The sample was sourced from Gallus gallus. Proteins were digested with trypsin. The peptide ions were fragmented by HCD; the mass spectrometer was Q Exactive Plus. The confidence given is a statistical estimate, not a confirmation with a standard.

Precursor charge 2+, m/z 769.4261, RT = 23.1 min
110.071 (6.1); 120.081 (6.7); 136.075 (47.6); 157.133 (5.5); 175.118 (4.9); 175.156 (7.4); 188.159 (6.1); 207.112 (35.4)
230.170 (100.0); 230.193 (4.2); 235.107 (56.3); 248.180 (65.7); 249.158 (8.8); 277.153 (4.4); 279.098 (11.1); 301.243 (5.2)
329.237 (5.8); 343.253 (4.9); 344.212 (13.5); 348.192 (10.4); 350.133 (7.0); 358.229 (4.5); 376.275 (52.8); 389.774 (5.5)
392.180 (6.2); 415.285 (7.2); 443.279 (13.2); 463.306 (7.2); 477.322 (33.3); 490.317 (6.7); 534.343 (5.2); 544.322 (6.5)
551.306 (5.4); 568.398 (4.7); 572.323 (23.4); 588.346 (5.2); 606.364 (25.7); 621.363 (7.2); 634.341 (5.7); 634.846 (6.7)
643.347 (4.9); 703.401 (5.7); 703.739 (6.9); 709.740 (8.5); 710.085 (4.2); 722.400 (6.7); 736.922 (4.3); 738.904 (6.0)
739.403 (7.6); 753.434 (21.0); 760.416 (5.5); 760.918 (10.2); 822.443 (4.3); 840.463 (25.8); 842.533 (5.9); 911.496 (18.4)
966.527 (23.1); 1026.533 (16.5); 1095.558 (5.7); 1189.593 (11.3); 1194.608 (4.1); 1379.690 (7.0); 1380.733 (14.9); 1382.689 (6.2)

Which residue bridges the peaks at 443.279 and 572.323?
The interval measures 129.044 and matches glutamate (E), residue mass 129.043.

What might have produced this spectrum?
[TMT6plex]-NVEPFTMNK[TMT6plex]
How sure: 99%

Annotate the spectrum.
y1+ at 376.275 | y2+ at 490.317 | y3+ at 621.363 | y4+ at 722.400 | y6+ at 966.527 | y7+ at 1095.558 | b1+ at 344.212 | b2+ at 443.279 | b3+ at 572.323 | a2+ at 415.285 | a3+ at 544.322 | parent-H2O++ at 760.416 | parent-NH3++ at 760.918 | F immonium at 120.081 | cleaved tag at 230.170

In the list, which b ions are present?
b1, b2 and b3.

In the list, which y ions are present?
y1, y2, y3, y4, y6 and y7.

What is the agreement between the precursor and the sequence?
The calculated m/z is 769.4261, so the error is 0.0 ppm.

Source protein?
BEN domain containing 7 (BEND7, E1C1C9), residues 224 to 232.